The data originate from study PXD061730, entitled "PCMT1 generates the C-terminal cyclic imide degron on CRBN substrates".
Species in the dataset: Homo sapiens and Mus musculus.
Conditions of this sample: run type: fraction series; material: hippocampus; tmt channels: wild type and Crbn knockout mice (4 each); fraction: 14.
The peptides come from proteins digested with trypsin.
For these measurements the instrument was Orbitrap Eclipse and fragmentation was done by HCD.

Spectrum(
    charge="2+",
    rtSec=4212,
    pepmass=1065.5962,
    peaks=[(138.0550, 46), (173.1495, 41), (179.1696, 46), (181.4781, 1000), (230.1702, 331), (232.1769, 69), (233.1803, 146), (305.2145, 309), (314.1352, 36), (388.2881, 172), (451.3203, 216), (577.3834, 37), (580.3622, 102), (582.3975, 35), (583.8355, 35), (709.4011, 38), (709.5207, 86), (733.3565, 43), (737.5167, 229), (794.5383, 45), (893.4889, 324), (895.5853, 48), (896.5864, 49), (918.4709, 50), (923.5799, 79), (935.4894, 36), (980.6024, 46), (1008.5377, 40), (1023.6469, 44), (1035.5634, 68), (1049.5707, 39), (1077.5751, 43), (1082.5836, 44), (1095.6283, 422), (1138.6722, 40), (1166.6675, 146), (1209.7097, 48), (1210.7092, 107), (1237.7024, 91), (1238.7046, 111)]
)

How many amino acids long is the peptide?
The peptide is 12 residues long.

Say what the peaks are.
[(305.21, "intact tag"), (314.14, "int(PSE)"), (451.32, "y(1)"), (580.36, "y(2)"), (583.84, "b(6)^2"), (709.40, "y(3)"), (709.52, "a(1)"), (737.52, "b(1)"), (794.54, "b(2)"), (893.49, "y(5)"), (895.59, "a(3)"), (896.59, "a(3) iso1"), (923.58, "b(3)"), (980.60, "b(4)"), (1035.56, "y(7)"), (1095.63, "b(5)"), (1138.67, "a(6)"), (1166.67, "b(6)"), (1209.71, "a(7)"), (1237.70, "b(7)"), (1238.70, "b(7) iso1")]

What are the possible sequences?
(tmtpro)-K(tmtpro)GEGDAAPSEEK(tmtpro) (prob. 99%)

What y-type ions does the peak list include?
y1, y2, y3, y5 and y7.

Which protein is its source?
Neuromodulin (Gap43, P06837, Mus musculus), residues 114 to 125.